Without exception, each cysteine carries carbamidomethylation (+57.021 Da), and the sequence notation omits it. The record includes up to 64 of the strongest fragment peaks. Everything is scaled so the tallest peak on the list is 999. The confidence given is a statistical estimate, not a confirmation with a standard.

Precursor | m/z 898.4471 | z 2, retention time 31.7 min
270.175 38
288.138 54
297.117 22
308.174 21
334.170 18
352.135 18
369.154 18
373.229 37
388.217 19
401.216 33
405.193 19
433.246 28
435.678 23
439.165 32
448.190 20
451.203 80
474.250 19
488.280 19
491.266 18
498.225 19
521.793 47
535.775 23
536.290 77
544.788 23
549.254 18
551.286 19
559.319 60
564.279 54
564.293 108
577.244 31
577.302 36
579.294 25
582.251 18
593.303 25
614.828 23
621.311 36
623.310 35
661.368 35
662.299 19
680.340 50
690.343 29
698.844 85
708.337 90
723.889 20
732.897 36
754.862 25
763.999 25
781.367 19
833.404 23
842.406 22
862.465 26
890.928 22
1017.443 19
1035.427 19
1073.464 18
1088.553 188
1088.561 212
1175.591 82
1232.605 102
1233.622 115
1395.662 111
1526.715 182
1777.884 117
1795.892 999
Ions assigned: 559.319 y6, 862.465 y9, 1088.561 y11, 544.788 y11²⁺, 1175.591 y12, 1232.605 y13, 1395.662 y14, 1526.715 y15, 401.216 b4, 564.279 b5, 621.311 b6, 708.337 b7, 535.775 y11-H2O²⁺, 579.294 y12-H2O²⁺, 754.862 y15-H2O²⁺, 833.404 y17-NH3²⁺, 373.229 a4, 536.290 a5, 680.340 a7, 1795.892 p, 288.138 int. GVM, 352.135 int. MYG, 439.165 int. MYGS, 451.203 int. GVMY
Proposed peptide: IGVMYGSPETTTGGNALK
Probability: 0.90
Backbone bonds with an ion: 7 of 17; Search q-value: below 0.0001; Protein: Protein RecA (recA, B8H3I7); Position in protein: 210-227; Organism: Caulobacter vibrioides; Order taken from the database: I1-V3, P8-E9, G13-K18

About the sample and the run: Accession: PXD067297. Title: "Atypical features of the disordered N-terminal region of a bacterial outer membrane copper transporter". The sample was taken from Caulobacter vibrioides NA1000. Caulobacter vibrioides strains with mutated or truncated PcoB (outer membrane copper transporter) and PcoA were compared by proteomics of periplasmic/outer membrane fractions. The study asks how the PcoB N-terminal domain affects PcoA and PcoB abundance and stability. Recorded for this sample: strain: NA1000; medium: PYE. Proteolysis: trypsin. The instrument was timsTOF Pro.